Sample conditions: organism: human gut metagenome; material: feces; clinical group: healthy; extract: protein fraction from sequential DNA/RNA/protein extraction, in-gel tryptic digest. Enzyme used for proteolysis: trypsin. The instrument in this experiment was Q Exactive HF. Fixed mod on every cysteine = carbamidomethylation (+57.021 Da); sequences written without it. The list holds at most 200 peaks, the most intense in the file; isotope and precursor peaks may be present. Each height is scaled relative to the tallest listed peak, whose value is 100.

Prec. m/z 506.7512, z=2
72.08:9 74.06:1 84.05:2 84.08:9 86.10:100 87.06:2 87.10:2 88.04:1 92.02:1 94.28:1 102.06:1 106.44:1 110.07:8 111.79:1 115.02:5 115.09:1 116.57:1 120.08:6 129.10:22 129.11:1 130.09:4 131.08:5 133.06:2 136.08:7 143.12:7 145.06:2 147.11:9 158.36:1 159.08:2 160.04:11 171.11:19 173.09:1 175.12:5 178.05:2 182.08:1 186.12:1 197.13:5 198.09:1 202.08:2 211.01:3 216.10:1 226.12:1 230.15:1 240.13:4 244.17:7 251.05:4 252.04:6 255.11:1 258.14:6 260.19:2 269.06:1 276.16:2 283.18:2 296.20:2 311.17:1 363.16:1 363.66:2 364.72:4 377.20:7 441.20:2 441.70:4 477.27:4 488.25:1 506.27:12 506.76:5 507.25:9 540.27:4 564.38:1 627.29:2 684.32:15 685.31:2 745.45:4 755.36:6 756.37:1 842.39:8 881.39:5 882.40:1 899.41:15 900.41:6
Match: IGSAGSYTEK (very high, 99%)
Modified residues: none
Elemental formula: C43H69N11O17
Calculated mass: 1011.4873 Da
Precursor error: +0.5 ppm
Matched intensity: 65%
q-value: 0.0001
Neutral mass: 1011.488 Da
Fragment assignments:
ion	m/z
y1	147.11
y2	276.16
y3	377.20
y4	540.27
y5	627.29
y6	684.32
y7	755.36
y8	842.39
y9	899.41
b2	171.11
b3	258.14
y1-H2O	129.10
y1-NH3	130.09
y9-H2O	881.39
y9-H2O²⁺	441.20
b3-H2O	240.13
b4-H2O	311.17
a2	143.12
a3	230.15
int. SA-CO	131.08
int. GS	145.06
int. SA	159.08
int. GSA-H2O	198.09
int. GSA	216.10
immonium T	74.06
immonium E-H2O	84.05
immonium K-NH3	84.08
immonium L/I	86.10
immonium E	102.06
immonium Y	136.08
immonium L/I isotope	87.10
y7 isotope	756.37
y9-H2O isotope	882.40
y9 isotope	900.41